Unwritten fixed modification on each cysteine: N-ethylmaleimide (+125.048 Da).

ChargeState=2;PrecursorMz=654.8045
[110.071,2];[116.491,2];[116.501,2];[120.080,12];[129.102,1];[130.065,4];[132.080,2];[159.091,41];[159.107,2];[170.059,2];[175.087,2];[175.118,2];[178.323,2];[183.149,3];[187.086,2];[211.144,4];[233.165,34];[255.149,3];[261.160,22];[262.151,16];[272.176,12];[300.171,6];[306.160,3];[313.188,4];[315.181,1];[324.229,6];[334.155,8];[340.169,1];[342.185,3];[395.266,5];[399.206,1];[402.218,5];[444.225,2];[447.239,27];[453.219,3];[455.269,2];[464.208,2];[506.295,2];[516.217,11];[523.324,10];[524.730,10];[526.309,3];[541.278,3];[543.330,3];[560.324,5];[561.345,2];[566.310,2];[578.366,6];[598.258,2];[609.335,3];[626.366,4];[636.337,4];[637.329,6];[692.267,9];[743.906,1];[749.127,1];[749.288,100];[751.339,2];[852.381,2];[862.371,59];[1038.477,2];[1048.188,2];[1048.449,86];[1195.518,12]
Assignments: 175.118 [y1], 262.151 [y2], 464.208 [y4], 692.267 [y5], 749.288 [y6], 862.371 [y7], 1048.449 [y8], 524.730 [y8++], 1195.518 [y9], 598.258 [y9++], 261.160 [b2], 447.239 [b3], 560.324 [b4], 516.217 [y8-NH3++], 233.165 [a2], 272.176 [int WL-CO], 300.171 [int WL], 306.160 [int FW-CO], 334.155 [int FW], 120.080 [imm(F)], 159.091 [imm(W)]
Ranking: {"IFWLGCSDSR": "high"}
PTMs: only the fixed ones
Theoretical neutral mass: 1307.5969 Da
Matched intensity: 79%
Backbone bonds with an ion: 8 of 9
Measured neutral mass: 1307.594 Da
Order not fixed by the main ion series: S7-D8

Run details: The study covers Yarrowia lipolytica and Rhodotorula toruloides. The sample: strain: IFO0880; material: cells; method: label-free data-dependent acquisition, Orbitrap Fusion Lumos. Proteins were subjected to digestion with trypsin. Fragmentation method: HCD.